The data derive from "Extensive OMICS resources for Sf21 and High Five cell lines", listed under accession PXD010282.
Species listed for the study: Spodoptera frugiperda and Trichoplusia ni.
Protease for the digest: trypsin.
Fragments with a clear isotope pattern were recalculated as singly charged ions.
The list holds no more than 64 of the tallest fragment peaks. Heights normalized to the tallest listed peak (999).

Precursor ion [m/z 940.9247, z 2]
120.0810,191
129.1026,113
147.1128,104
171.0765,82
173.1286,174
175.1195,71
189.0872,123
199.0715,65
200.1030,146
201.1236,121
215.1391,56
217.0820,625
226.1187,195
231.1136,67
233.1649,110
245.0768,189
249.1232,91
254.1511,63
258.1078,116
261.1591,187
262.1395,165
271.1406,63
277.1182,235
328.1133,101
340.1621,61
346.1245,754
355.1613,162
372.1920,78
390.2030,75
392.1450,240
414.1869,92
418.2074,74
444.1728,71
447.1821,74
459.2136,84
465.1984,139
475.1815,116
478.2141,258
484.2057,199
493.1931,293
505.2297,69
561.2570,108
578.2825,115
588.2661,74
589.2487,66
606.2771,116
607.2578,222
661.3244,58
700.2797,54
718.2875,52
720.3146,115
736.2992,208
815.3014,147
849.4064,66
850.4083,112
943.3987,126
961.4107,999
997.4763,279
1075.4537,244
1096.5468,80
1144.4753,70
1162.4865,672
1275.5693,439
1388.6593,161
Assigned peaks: Imm-F = 120.0810 | y1-18 = 129.1026 | y1 = 147.1128 | int LS-28 = 173.1286 | a2 = 189.0872 | b2-18 = 199.0715 | int LS = 201.1236 | b2 = 217.0820 | int PQ = 226.1187 | int FL-28 = 233.1649 | int DE = 245.0768 | int EF-28 = 249.1232 | int QE = 258.1078 | int FL = 261.1591 | y2 = 262.1395 | int EF = 277.1182 | b3-18 = 328.1133 | int NPQ = 340.1621 | b3 = 346.1245 | int PQE = 355.1613 | int EFL-18 = 372.1920 | int EFL = 390.2030 | int DEF = 392.1450 | a4 = 465.1984 | b4-18 = 475.1815 | y4 = 478.2141 | int PQEE = 484.2057 | b4 = 493.1931 | int DEFL = 505.2297 | a5 = 578.2825 | b5-18 = 588.2661 | y5-18 = 589.2487 | b5 = 606.2771 | y5 = 607.2578 | int PQEESE = 700.2797 | y6-18 = 718.2875 | y6 = 736.2992 | y8-18 = 943.3987 | y8 = 961.4107 | y9 = 1075.4537 | y10-18 = 1144.4753 | y10 = 1162.4865 | y11 = 1275.5693 | y12 = 1388.6593
Candidate: TDEFLLSNPQEESEDK
Match probability: 0.99
Elemental formula: C79H121N19O34 | Theoretical neutral mass: 1879.8323 Da | Backbone bonds with an ion: 12 of 15 | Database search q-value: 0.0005 | Measured neutral mass: 1879.835 Da | Order not shown by the fragments: T1-D2, P9-Q10, S13-E14